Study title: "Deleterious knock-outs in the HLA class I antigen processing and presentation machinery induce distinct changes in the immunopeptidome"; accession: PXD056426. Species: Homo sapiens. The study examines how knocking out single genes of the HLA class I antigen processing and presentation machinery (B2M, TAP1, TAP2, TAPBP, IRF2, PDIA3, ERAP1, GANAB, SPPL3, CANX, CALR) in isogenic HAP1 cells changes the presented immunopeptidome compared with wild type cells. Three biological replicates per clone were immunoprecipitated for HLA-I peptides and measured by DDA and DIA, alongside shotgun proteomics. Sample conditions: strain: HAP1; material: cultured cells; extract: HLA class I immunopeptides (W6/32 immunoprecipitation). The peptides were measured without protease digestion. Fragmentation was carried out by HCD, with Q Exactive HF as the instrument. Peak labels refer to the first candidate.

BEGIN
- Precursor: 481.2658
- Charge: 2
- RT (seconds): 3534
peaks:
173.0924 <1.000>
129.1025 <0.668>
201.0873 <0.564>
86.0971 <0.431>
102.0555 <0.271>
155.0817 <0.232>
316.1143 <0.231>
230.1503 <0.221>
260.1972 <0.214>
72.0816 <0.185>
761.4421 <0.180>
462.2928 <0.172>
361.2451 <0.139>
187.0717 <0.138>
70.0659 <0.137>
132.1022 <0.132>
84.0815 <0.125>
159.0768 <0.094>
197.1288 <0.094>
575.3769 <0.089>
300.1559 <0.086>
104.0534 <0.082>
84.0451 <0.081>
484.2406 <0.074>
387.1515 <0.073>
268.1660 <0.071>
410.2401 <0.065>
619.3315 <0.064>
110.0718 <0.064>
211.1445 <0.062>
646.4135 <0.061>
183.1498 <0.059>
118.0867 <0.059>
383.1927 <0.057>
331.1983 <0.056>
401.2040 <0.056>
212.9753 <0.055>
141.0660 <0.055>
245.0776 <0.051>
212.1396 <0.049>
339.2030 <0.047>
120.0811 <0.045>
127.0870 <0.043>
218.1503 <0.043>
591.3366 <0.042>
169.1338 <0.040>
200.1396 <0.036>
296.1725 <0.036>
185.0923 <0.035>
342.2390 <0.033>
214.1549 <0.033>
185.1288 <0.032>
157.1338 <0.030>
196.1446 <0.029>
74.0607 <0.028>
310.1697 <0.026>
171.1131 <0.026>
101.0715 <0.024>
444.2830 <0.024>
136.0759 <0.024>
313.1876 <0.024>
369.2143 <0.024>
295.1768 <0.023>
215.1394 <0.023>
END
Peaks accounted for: 132.1022 y1, 260.1972 y2, 361.2451 y3, 462.2928 y4, 575.3769 y5, 646.4135 y6, 761.4421 y7, 201.0873 b2, 316.1143 b3, 387.1515 b4, 444.2830 y4-H2O, 173.0924 a2, 157.1338 int(AL-CO), 159.0768 int(DA-CO), 185.1288 int(AL), 187.0717 int(DA), 197.1288 int(LT-H2O), 212.1396 int(TK-H2O), 215.1394 int(LT), 230.1503 int(TK), 245.0776 int(ED), 300.1559 int(DAL), 313.1876 int(TTK-H2O), 331.1983 int(TTK), 401.2040 int(DALT), 74.0607 Imm-T, 84.0451 Imm-E-H2O, 84.0815 Imm-K-NH3, 86.0971 Imm-L/I, 102.0555 Imm-E
Proposed sequence: AEDALTTKL (confident)
Calculated mass: 960.5128 Da
Precursor mass error: +4.4 ppm
Share of listed intensity explained: 65%
Backbone bonds with an ion: 7 of 8
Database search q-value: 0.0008
Order not fixed by the main ion series: A1-E2